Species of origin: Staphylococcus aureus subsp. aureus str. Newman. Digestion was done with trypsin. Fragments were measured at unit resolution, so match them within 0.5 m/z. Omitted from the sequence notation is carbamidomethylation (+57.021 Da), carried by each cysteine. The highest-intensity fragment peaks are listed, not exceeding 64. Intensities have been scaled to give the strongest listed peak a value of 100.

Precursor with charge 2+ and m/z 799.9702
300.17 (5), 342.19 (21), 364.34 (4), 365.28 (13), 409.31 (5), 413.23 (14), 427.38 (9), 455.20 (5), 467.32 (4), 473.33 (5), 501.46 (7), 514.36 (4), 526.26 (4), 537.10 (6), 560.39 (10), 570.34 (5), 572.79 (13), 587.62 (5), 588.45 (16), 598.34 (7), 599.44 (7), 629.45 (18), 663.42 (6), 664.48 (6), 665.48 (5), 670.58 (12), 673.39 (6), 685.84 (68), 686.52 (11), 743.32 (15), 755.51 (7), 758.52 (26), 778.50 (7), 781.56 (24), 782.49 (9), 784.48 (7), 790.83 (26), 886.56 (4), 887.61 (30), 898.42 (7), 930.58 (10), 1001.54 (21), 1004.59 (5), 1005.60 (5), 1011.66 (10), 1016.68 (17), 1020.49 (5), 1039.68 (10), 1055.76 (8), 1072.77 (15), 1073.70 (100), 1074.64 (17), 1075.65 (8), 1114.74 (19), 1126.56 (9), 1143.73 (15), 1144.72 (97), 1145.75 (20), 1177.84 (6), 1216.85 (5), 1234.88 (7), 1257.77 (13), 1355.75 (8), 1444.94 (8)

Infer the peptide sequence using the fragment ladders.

The 2+ precursor ion, m/z 799.9702, has neutral mass 1597.926 Da.

y ladder, read from the C-terminal end, beginning with water plus a proton (19.018):
y ion 365.28: +346.26 = a gap, perhaps C(+57.02) + W
y ion 501.46: +136.18 = unidentified residues
y ion 588.45: +86.99 = S
y ion 758.52: +170.07 = a gap, perhaps A + V, or G + L/I
y ion 887.61: +129.09 = E
y ion 1016.68: +129.07 = E
y ion 1073.70: +57.02 = G
y ion 1144.72: +71.02 = A
y ion 1257.77: +113.05 = L/I
Taking the last y ion from MH+ leaves 341.16 = unidentified residues

Series: b; read from: N-terminus; start: a proton (1.007):
b ion 342.19: +341.18 = unidentified residues
b ion 455.20: +113.01 = L/I
b ion 526.26: +71.06 = A
b ion 898.42: +372.16 = a gap consistent with W + W
b ion 1011.66: +113.24 = L/I
b ion 1444.94: +433.28 = unidentified residues
What remains between the final b ion and the whole peptide (MH+, less water)? 135.98 = unidentified residues

Between the cleavages of b 898.42 and y 758.52, by the precursor mass: 57.00 = G
Between the cleavages of b 1444.94 and y 365.28, by the precursor mass: 210.28 = a gap, perhaps L/I + P

The steps fix <341.18>LAGEEGLS<136.18><210.28><135.98>, where a mass stands for residues that they leave open. Leu and Ile weigh the same, so both are written L.

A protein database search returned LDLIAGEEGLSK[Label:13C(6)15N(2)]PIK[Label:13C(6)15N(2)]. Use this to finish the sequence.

LDL weighs 341.195, for the gap of 341.18.
K[Label:13C(6)15N(2)] weighs 136.109, for the gap of 136.18.
PI weighs 210.137, for the gap of 210.28.
K[Label:13C(6)15N(2)] weighs 136.109, for the gap of 135.98.
Total: 1597.926 Da calculated, 1597.926 Da from the precursor.

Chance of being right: 0.99
Ions assigned: 342.19 b3, 365.28 y3, 427.38 a4, 455.20 b4, 501.46 y4, 526.26 b5, 570.34 y5-H2O, 572.79 y11^2+, 588.45 y5, 629.45 y12^2+, 685.84 y13^2+, 758.52 y7, 790.83 p-H2O^2+, 887.61 y8, 898.42 b9, 1011.66 b10, 1016.68 y9, 1055.76 y10-H2O, 1073.70 y10, 1074.64 y10 iso1, 1144.72 y11, 1145.75 y11 iso1, 1216.85 b12-H2O, 1257.77 y12, 1444.94 b14